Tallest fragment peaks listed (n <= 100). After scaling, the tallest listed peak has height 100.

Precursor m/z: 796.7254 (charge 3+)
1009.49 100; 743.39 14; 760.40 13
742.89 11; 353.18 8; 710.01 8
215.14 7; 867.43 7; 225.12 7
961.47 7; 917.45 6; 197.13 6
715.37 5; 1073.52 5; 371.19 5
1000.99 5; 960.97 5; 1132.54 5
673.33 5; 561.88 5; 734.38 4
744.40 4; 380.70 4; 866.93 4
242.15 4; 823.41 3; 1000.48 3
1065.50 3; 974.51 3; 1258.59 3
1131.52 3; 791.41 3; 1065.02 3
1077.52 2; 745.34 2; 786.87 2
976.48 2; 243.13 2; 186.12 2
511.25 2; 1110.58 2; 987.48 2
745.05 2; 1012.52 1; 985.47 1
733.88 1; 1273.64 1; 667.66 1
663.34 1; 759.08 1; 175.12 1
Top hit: ELQPSTSTDRPVTSEPTSQATR
Match confidence: 99%
Not ruled out: none in contention
Modified residues: none; Calculated monoisotopic mass: 2387.1565 Da; Error: -0.9 ppm; Share of listed intensity explained: 72%; Backbone bonds with an ion: 12 of 21; From protein: Mediator of DNA damage checkpoint protein 1 (MDC1, Q14676); Protein positions: 1208-1229; Precursor neutral mass: 2387.154 Da; Order not shown by the fragments: E1-L2, T8-D9, P11-V12, T13-E15, T17-T21
Peaks accounted for: y(1) 175.12, int. PV 197.13, a(2) 215.14, b(2)-H2O 225.12, int. LQ 242.15, b(2) 243.13, b(3)-H2O 353.18, b(3) 371.19, y(7)++ 380.70, y(6) 663.34, y(19)+++ 673.33, y(13)++ 715.37, y(7) 760.40, y(15)++ 823.41, y(16)++ 866.93, y(16)++ M+1 867.43, y(17)++ 917.45, y(18)++ 960.97, y(18)++ M+1 961.47, y(19)-H2O++ 1000.48, y(19)-NH3++ 1000.99, y(19)++ 1009.49, y(20)-NH3++ 1065.02, y(20)++ 1073.52, y(10) 1077.52, y(12) 1273.64

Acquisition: The sample material stems from Homo sapiens. Recorded for this sample: strain: NB4; material: cells; medium: RPMI-1640; method: label-free nanoLC-MS/MS, Q Exactive, Top10 HCD. Fragmentation by HCD.